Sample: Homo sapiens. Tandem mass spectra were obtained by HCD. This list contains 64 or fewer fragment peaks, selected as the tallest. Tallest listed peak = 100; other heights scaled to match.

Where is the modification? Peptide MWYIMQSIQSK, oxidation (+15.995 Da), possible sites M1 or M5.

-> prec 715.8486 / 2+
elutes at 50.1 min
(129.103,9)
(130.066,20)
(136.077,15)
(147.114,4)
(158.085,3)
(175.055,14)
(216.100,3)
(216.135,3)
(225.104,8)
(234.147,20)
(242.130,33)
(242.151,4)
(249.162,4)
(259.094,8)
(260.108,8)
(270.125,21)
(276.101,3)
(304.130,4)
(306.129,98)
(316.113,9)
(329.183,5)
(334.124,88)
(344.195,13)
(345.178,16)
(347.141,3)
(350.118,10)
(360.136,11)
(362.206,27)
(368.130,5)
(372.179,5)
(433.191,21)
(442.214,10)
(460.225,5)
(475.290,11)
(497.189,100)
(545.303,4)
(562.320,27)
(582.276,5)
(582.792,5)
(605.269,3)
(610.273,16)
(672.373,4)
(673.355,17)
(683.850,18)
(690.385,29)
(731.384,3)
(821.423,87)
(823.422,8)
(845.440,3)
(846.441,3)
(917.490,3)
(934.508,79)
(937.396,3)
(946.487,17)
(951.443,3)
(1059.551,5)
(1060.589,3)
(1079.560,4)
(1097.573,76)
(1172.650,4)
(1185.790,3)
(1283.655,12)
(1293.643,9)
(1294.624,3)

Evidence: b(2) at 334.124, b(3) at 497.189 and y(7) at 821.423. Fits M1. Does not fit M5. The modification is assigned to M1: M(ox)WYIMQSIQSK.

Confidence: 99%
Annotated peaks:
m/z 129.103: y(1)-H2O
m/z 136.077: Imm-Y
m/z 147.114: y(1)
m/z 216.100: int QS
m/z 216.135: y(2)-H2O
m/z 234.147: y(2)
m/z 242.151: int IQ
m/z 260.108: int MQ
m/z 270.125: b(2)-CH4SO
m/z 306.129: a(2)
m/z 316.113: b(2)-H2O
m/z 329.183: int QSI
m/z 334.124: b(2)
m/z 344.195: y(3)-H2O
m/z 345.178: y(3)-NH3
m/z 347.141: int MQS
m/z 362.206: y(3)
m/z 433.191: b(3)-CH4SO
m/z 460.225: int IMQS
m/z 475.290: y(4)
m/z 497.189: b(3)
m/z 562.320: y(5)
m/z 582.276: a(4)
m/z 610.273: b(4)
m/z 672.373: y(6)-H2O
m/z 673.355: y(6)-NH3
m/z 683.850: p-CH4SO++
m/z 690.385: y(6)
m/z 821.423: y(7)
m/z 917.490: y(8)-NH3
m/z 934.508: y(8)
m/z 1079.560: y(9)-H2O
m/z 1097.573: y(9)
m/z 1283.655: y(10)